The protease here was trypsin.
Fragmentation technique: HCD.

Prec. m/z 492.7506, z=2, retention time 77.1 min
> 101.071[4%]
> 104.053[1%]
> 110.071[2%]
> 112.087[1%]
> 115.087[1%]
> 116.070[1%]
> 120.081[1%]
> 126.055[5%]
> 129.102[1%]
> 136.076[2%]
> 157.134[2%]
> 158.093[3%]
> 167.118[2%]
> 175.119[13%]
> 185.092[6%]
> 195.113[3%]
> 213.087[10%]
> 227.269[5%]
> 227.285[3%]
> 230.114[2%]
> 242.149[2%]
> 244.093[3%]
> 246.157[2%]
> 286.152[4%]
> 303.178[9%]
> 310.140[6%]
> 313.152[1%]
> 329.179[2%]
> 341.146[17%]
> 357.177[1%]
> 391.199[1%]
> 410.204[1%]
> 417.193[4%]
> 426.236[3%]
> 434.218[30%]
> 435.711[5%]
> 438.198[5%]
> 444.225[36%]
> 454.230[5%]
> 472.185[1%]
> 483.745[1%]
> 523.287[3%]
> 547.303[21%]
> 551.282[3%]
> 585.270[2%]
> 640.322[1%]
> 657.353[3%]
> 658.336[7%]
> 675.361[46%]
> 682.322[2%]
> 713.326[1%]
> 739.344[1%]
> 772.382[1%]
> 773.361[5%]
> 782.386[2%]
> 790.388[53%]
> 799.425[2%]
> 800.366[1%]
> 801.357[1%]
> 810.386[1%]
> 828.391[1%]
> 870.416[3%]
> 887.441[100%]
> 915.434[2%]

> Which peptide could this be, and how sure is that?
PPDQIMGAR
Probability correct: 99%

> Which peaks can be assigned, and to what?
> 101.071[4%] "imm Q"
> 104.053[1%] "imm M"
> 110.071[2%] "unknown"
> 112.087[1%] "imm R-NH3"
> 115.087[1%] "unknown"
> 116.070[1%] "unknown"
> 120.081[1%] "unknown"
> 126.055[5%] "unknown"
> 129.102[1%] "unknown"
> 136.076[2%] "unknown"
> 157.134[2%] "unknown"
> 158.093[3%] "y1-NH3"
> 167.118[2%] "a2"
> 175.119[13%] "y1"
> 185.092[6%] "internal PD-CO"
> 195.113[3%] "b2"
> 213.087[10%] "internal PD"
> 227.269[5%] "unknown"
> 227.285[3%] "unknown"
> 230.114[2%] "unknown"
> 242.149[2%] "internal QI"
> 244.093[3%] "internal DQ"
> 246.157[2%] "y2"
> 286.152[4%] "y3-NH3"
> 303.178[9%] "y3"
> 310.140[6%] "b3"
> 313.152[1%] "unknown"
> 329.179[2%] "unknown"
> 341.146[17%] "internal PDQ"
> 357.177[1%] "internal DQI"
> 391.199[1%] "unknown"
> 410.204[1%] "a4"
> 417.193[4%] "y4-NH3"
> 426.236[3%] "unknown"
> 434.218[30%] "y4"
> 435.711[5%] "y8-NH3++"
> 438.198[5%] "b4"
> 444.225[36%] "y8++"
> 454.230[5%] "internal PDQI"
> 472.185[1%] "unknown"
> 483.745[1%] "p-H2O++"
> 523.287[3%] "a5"
> 547.303[21%] "y5"
> 551.282[3%] "b5"
> 585.270[2%] "internal PDQIM"
> 640.322[1%] "unknown"
> 657.353[3%] "unknown"
> 658.336[7%] "y6-NH3"
> 675.361[46%] "y6"
> 682.322[2%] "b6"
> 713.326[1%] "unknown"
> 739.344[1%] "b7"
> 772.382[1%] "y7-H2O"
> 773.361[5%] "y7-NH3"
> 782.386[2%] "a8"
> 790.388[53%] "y7"
> 799.425[2%] "unknown"
> 800.366[1%] "unknown"
> 801.357[1%] "unknown"
> 810.386[1%] "b8"
> 828.391[1%] "unknown"
> 870.416[3%] "y8-NH3"
> 887.441[100%] "y8"
> 915.434[2%] "unknown"

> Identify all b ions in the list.
b2, b3, b4, b5, b6, b7 and b8.

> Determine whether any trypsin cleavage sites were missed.
None were missed.

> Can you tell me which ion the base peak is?
mz=887.441; ion=y8; description=the last 8 residues (PDQIMGAR), charge 1+

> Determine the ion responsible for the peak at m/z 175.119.
mz=175.119; ion=y1; description=the last residue (R), charge 1+